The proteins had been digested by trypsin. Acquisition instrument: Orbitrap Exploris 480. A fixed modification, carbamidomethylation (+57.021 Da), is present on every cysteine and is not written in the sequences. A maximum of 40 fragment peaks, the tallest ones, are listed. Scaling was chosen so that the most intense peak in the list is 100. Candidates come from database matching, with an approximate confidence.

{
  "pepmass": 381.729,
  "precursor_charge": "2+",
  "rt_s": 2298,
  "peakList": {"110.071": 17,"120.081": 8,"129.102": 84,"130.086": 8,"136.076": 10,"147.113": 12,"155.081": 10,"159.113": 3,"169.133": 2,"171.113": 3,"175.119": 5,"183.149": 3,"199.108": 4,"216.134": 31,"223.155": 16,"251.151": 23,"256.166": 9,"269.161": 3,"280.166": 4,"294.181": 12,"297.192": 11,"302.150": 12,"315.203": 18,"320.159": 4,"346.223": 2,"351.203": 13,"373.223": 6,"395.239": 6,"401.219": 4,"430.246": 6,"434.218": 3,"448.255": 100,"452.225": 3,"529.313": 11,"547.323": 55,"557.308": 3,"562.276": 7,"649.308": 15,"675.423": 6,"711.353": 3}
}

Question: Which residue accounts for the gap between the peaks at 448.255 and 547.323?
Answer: Gap 99.068: valine (V), residue mass 99.068.

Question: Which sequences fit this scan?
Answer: SKVPGFK
Assignment confidence: 0.99

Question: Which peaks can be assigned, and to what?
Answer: 147.113 y1 | 294.181 y2 | 351.203 y3 | 448.255 y4 | 547.323 y5 | 675.423 y6 | 216.134 b2 | 315.203 b3 | 129.102 y1-H2O | 130.086 y1-NH3 | 430.246 y4-H2O | 199.108 b2-NH3 | 297.192 b3-H2O | 155.081 internal PG | 302.150 internal PGF | 401.219 internal VPGF | 120.081 imm. F

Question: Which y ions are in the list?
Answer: y1, y2, y3, y4, y5 and y6.

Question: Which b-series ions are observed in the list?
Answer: b2 and b3.

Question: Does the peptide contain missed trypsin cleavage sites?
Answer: 1; cleavage was missed after K2.